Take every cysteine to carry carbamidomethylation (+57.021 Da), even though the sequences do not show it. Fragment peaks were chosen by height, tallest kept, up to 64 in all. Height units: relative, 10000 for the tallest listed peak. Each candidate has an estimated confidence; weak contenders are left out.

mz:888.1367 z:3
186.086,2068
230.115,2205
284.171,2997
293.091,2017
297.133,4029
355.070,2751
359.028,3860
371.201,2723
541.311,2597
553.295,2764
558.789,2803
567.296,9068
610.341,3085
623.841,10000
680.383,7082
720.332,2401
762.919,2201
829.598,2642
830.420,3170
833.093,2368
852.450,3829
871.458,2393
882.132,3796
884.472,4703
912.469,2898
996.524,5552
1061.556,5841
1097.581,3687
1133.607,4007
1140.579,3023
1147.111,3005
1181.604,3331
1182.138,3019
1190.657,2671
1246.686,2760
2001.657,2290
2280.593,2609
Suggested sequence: RPNVNLTSNHLLYHYWIAVSHK (fairly confident, 90%)
Mods: none; Monoisotopic mass: 2661.3928 Da; Precursor error: -1.7 ppm; Share of listed intensity explained: 47%; Cleavages seen: 8 of 21; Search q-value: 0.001; Measured neutral mass: 2661.388 Da; Stretches of unproven order: R1-N9, H14-I17, A18-V19, H21-K22
Annotation:
186.086,2068 (none)
230.115,2205 (none)
284.171,2997 (y2)
293.091,2017 (none)
297.133,4029 (none)
355.070,2751 (none)
359.028,3860 (none)
371.201,2723 (y3)
541.311,2597 (y5)
553.295,2764 (none)
558.789,2803 (b10-17^2+)
567.296,9068 (b10^2+)
610.341,3085 (none)
623.841,10000 (b11^2+)
680.383,7082 (b12^2+)
720.332,2401 (none)
762.919,2201 (none)
829.598,2642 (none)
830.420,3170 (none)
833.093,2368 (none)
852.450,3829 (none)
871.458,2393 (none)
882.132,3796 (parent-18^3+)
884.472,4703 (none)
912.469,2898 (none)
996.524,5552 (b9)
1061.556,5841 (b17^2+)
1097.581,3687 (none)
1133.607,4007 (none)
1140.579,3023 (y9)
1147.111,3005 (none)
1181.604,3331 (b20-17^2+)
1182.138,3019 (none)
1190.657,2671 (none)
1246.686,2760 (b11)
2001.657,2290 (none)
2280.593,2609 (none)

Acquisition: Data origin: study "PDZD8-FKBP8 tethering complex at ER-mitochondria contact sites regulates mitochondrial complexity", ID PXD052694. Sample: Mus musculus. Sample conditions: strain: Neuro2a; material: cells; genotype: Pdzd8-V5-TurboID knock-in; treatment: biotin; dose: 50 µM; time: 30 min; medium: DMEM complete; extract: streptavidin-enriched biotinylated peptides. The digest was prepared with trypsin. Instrument used: Q Exactive.